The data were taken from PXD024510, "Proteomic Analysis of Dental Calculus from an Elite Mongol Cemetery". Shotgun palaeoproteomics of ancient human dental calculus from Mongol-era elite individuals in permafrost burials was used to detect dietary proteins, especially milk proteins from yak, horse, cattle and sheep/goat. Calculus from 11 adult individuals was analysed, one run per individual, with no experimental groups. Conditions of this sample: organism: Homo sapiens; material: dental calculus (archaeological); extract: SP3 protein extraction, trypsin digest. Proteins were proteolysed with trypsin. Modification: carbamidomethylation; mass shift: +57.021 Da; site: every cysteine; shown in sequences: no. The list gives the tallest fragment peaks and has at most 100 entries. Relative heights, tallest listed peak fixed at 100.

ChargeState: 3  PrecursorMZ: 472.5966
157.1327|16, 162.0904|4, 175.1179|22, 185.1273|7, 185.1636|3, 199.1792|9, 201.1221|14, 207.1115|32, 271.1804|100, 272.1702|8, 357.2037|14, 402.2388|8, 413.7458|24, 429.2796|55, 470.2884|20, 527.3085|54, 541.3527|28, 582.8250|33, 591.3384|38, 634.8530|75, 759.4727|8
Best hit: FSQNLLGDIRPR
Estimated confidence: secure, 99%
PTMs: none
Molecular formula: C62H102N20O18
Calculated mass: 1414.7681 Da
Matched intensity: 78%
Bonds covered: 9 of 11
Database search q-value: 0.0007
Measured neutral mass: 1414.768 Da
Peak assignments: 175.1179 (y1), 207.1115 (a2), 271.1804 (y4++), 272.1702 (y2), 357.2037 (y6++), 413.7458 (y7++), 470.2884 (y8++), 527.3085 (y9++), 541.3527 (y4), 582.8250 (y10-NH3++), 591.3384 (y10++), 634.8530 (y11++)